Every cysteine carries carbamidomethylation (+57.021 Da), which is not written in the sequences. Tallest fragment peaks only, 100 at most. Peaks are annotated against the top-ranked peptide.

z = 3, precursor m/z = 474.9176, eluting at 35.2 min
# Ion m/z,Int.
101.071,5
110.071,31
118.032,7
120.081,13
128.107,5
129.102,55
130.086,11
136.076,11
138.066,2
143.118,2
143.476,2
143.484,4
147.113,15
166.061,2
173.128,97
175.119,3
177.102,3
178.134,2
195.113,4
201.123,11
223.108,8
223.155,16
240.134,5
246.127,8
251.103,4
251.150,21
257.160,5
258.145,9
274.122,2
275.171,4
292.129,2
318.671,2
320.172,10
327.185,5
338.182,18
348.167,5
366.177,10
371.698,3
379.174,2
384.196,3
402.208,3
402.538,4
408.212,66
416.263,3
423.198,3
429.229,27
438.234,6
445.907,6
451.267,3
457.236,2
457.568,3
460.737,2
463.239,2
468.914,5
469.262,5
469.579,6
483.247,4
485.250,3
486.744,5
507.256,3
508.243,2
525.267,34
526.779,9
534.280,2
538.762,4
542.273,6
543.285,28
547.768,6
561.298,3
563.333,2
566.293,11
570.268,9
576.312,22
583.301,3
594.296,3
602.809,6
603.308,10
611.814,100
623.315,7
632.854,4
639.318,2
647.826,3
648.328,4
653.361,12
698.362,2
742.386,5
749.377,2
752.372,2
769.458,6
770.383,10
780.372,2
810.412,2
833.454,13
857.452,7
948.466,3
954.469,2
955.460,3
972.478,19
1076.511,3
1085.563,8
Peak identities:
mz,ion
147.113,y1+
275.171,y2+
438.234,y3+
525.267,y4+
653.361,y5+
327.185,y5++
857.452,y7+
429.229,y7++
972.478,y8+
486.744,y8++
1085.563,y9+
543.285,y9++
611.814,y10++
408.212,y10+++
445.907,y11+++
201.123,b2+
338.182,b3+
451.267,b4+
566.293,b5+
623.315,b6+
770.383,b7+
129.102,y1-H2O+
130.086,y1-NH3+
257.160,y2-H2O+
258.145,y2-NH3+
507.256,y4-H2O+
508.243,y4-NH3+
318.671,y5-NH3++
954.469,y8-H2O+
955.460,y8-NH3+
534.280,y9-H2O++
602.809,y10-H2O++
320.172,b3-H2O+
752.372,b7-H2O+
173.128,a2+
742.386,a7+
468.914,prec-H2O+++
223.108,int. SY-CO
223.155,int. IH-CO
251.103,int. SY
251.150,int. IH
292.129,int. YQ
366.177,int. HLD
423.198,int. HLDG
101.071,Q immonium
110.071,H immonium
120.081,F immonium
136.076,Y immonium
Call: SIHLDGFKSYQK (confidence 0.99)
Mods: none
Monoisotopic mass: 1421.7303 Da
Precursor error: +0.5 ppm
Explained intensity: 77%
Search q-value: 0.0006
Neutral mass: 1421.731 Da
Stretches of unproven order: none

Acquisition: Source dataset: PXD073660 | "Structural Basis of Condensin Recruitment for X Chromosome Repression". Sample from Caenorhabditis elegans. Sample details: treatment: BS3 cross-linking; dose: 0.5 mM BS3; extract: in-gel trypsin digest of cross-linked bands. The protease used was trypsin. The instrument was Orbitrap Ascend.